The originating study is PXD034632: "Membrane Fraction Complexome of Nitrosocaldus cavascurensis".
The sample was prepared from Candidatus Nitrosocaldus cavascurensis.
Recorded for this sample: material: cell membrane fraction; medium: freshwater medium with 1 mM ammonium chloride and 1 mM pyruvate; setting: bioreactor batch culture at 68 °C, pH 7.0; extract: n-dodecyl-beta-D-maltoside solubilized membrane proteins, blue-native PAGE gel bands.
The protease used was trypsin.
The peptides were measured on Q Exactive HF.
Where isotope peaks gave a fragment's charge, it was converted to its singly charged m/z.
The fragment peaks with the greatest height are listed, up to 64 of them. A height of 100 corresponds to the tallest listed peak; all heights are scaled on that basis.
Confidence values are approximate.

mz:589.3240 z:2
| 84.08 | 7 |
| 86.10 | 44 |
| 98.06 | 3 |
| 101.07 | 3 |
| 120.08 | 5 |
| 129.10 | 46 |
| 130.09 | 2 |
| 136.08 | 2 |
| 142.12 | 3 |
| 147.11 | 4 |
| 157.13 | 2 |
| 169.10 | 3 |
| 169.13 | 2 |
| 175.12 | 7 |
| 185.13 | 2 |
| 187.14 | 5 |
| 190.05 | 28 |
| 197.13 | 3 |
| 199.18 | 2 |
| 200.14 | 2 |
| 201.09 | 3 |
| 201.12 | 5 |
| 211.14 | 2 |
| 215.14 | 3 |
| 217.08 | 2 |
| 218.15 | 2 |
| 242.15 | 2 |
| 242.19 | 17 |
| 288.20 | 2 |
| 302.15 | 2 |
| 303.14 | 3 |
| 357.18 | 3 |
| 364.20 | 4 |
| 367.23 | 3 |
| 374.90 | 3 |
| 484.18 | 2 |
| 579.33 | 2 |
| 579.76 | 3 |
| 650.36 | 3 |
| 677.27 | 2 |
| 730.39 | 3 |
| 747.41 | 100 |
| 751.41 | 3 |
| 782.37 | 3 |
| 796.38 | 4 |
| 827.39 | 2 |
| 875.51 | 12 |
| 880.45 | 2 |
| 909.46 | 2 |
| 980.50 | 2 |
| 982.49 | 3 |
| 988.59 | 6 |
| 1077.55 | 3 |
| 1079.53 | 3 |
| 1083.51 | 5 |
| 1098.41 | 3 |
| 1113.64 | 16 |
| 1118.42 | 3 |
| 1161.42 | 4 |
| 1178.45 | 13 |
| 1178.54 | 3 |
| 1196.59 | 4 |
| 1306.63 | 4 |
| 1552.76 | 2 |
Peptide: (ac)-M(ox)LKPAGISFR
Reliability: very high, 99%
Could also be: none
Mods: acetylation on the N-terminus and oxidation on M1
Explained intensity: 57%
Cleavages seen: 6 of 9
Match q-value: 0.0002
Organism: Candidatus Nitrosocaldus
Residues whose order the peaks leave open: G6-F9
Peaks accounted for: 84.08 is imm K-NH3, 86.10 is imm L/I, 120.08 is imm F, 169.10 is internal-PA, 175.12 is y1, 190.05 is b1, 201.12 is internal-IS, 242.15 is internal-AGI, 242.19 is internal-LK, 303.14 is b2, 367.23 is b3-CH4SO, 579.33 is y5, 650.36 is y6, 730.39 is y7-NH3, 747.41 is y7, 751.41 is b7-H2O, 875.51 is y8, 988.59 is y9